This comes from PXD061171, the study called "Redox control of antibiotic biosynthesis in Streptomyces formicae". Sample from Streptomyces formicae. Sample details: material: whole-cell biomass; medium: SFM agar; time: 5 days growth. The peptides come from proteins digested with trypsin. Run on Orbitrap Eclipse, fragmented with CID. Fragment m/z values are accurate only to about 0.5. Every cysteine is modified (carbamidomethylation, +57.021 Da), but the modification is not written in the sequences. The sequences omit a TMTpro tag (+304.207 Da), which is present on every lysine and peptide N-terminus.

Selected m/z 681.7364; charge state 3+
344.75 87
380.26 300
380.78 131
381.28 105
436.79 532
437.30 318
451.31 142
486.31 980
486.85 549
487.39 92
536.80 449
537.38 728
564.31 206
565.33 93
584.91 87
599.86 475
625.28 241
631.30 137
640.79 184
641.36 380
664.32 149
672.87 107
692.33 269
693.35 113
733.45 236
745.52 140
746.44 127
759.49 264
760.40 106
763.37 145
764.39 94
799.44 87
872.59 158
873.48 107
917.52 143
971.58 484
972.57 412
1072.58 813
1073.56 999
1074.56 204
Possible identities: {"NGVLALVPVIAPFADSR": "fairly high"}
Chemical formula: C88[13C]7H156N22[15N]2O25; Precursor mass error: +1.2 ppm; Matched intensity: 37%; Cleavages seen: 6 of 16; Taxon: Streptomyces formicae
Fragment assignments:
1072.58,y10
436.79,b6²⁺
971.58,b7
536.80,y10²⁺
641.36,b10²⁺
380.26,b5²⁺
692.33,y6
759.49,b5
872.59,b6
763.37,y7
693.35,y6+i
873.48,b6+i
760.40,b5+i
344.75,b4²⁺